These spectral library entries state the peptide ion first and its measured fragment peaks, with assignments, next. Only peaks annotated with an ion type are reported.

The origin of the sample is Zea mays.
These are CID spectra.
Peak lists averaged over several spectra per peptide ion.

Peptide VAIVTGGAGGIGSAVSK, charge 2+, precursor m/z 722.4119
284.1917(348) "b3"
355.2637(119) "a4"
371.2203(87) "internal IVTG"
383.2586(181) "b4"
385.2387(77) "internal AIVT"
404.2427(65) "y4"
466.2942(92) "b5-H2O"
484.3048(139) "b5"
491.2747(63) "y5"
523.3147(55) "b6-H2O"
531.2733(91) "y13^2"
541.3253(80) "b6"
548.2944(247) "y6"
580.8075(124) "y14^2"
598.3449(66) "b7"
637.3489(116) "y15^2"
661.3779(94) "y7"
669.3824(114) "b8"
713.3942(108) "p-H2O^2"
718.3986(155) "y8"
726.4051(60) "b9"
775.4187(517) "y9"
846.4568(184) "y10"
896.5084(50) "b11"
903.4760(400) "y11"
942.4899(42) "y12-H2O"
960.4972(861) "y12"
1043.5338(57) "y13-H2O"
1061.5436(999) "y13"
1160.6115(332) "y14"
ID confidence: firm, 99%

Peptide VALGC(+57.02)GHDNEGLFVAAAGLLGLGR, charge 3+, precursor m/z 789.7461
345.2188(63) "y3"
402.2392(326) "y4"
515.3221(284) "y5"
555.7271(155) "b11^2"
612.2683(310) "b12^2"
628.4042(209) "y6"
685.4256(999) "y7"
685.8014(519) "b13^2"
735.3349(318) "b14^2"
756.4619(699) "y8"
770.8537(303) "b15^2"
806.3725(202) "b16^2"
827.4982(693) "y9"
841.8878(114) "b17^2"
870.4015(152) "b18^2"
898.5349(818) "y10"
997.6025(239) "y11"
1053.4292(71) "b10"
1110.4489(142) "b11"
1144.6699(75) "y12"
1223.5323(218) "b12"
ID confidence: firm, 99%

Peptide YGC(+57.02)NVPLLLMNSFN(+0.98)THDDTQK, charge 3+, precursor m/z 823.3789
381.1157(102) "b3"
431.1643(104) "internal GC(+57.02)NV"
478.1304(104) "b4-NH3"
495.1577(110) "b4"
566.2308(288) "a5"
577.2003(263) "b5-NH3"
594.2250(611) "b5"
597.2500(82) "y10^2"
654.2712(97) "y11^2"
719.7912(92) "y12^2"
743.3242(83) "y6"
776.3290(101) "y13^2"
804.3547(73) "b7"
817.6914(66) "p-NH3^3"
832.8733(77) "y14^2"
844.3676(102) "y7"
917.4508(111) "b8"
937.9393(999) "y16^2"
959.3908(115) "y8"
987.4735(84) "y17^2"
1030.5234(56) "b9"
1044.4937(86) "y18^2"
1044.9904(128) "y18^2 isotope"
1153.0145(54) "y20^2"
1153.5138(89) "y20^2 isotope"
ID confidence: good, 95%